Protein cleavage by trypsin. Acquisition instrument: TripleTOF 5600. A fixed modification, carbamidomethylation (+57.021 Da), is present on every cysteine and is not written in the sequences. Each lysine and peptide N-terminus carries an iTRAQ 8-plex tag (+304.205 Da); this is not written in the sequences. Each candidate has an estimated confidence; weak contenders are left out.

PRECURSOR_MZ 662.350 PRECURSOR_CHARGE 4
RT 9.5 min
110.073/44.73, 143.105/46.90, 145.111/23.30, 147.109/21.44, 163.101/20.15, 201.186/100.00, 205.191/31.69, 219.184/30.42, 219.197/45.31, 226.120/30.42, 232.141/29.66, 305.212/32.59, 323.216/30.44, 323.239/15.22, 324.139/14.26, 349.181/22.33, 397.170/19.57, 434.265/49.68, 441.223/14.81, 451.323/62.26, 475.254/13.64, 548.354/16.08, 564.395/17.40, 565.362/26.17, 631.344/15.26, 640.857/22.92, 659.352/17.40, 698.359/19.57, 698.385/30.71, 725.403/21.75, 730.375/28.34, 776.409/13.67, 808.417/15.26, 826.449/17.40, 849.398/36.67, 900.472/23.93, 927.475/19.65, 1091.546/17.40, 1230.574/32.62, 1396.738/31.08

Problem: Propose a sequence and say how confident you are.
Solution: EWNDKNPQVTTCNK
Confidence in the match: very strong

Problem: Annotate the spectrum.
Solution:
434.265	b1
451.323	y1
565.362	y2
698.385	b6^2
725.403	y3
808.417	y4-18
826.449	y4
849.398	b4
927.475	y5

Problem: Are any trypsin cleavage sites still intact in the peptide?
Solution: 1, located after K5.

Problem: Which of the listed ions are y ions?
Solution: y1, y2, y3, y4 and y5.

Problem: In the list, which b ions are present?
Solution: b1, b4 and b6.

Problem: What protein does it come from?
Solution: Transmembrane 9 superfamily member (Ahy_B09g095194, A0A444XD67), residues 296 to 309; number of other genes with the same peptide: 2.